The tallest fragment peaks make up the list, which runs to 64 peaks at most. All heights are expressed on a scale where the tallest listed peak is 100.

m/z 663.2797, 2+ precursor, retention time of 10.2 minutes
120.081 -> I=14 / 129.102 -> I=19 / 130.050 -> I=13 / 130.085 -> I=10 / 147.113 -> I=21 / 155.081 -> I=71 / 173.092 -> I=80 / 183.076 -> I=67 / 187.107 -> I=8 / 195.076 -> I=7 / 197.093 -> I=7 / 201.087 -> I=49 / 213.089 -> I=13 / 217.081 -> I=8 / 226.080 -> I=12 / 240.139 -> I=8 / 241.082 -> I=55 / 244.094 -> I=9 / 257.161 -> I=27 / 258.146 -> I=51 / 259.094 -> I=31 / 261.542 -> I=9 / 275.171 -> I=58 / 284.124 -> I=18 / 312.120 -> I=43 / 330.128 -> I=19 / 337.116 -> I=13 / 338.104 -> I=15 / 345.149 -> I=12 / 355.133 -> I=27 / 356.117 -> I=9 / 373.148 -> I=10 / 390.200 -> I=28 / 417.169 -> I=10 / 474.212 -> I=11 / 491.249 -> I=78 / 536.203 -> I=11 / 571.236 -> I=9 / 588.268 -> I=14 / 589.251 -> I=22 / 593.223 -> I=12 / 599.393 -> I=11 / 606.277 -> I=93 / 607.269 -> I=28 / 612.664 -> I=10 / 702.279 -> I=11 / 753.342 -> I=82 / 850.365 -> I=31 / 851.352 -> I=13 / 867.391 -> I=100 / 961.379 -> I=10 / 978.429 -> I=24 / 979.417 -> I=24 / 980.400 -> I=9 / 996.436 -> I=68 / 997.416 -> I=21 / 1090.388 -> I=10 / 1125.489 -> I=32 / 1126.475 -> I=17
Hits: {"EAEENFDTDQK": 0.99}
PTMs: none; Explained intensity: 74%; Bond coverage: 9 of 10; Residues whose order the peaks leave open: E1-A2
Ions assigned: y1 147.113; y2 275.171; y3 390.200; y4 491.249; y5 606.277; y6 753.342; y7 867.391; y8 996.436; y9 1125.489; b2 201.087; b3 330.128; y1-H2O 129.102; y1-NH3 130.085; y2-H2O 257.161; y2-NH3 258.146; y4-NH3 474.212; y5-H2O 588.268; y5-NH3 589.251; y7-NH3 850.365; y8-H2O 978.429; y8-NH3 979.417; b2-H2O 183.076; b3-H2O 312.120; b6-H2O 702.279; a2 173.092; int DT 217.081; int EE-H2O 241.082; int EN 244.094; int EE 259.094; imm F 120.081

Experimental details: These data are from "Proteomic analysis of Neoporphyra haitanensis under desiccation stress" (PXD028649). Taxonomy: Pyropia haitanensis. Conditions of this sample: material: thalli; treatment: hydrated (control). The proteins were cleaved with trypsin. Setup: Orbitrap Fusion Lumos, HCD.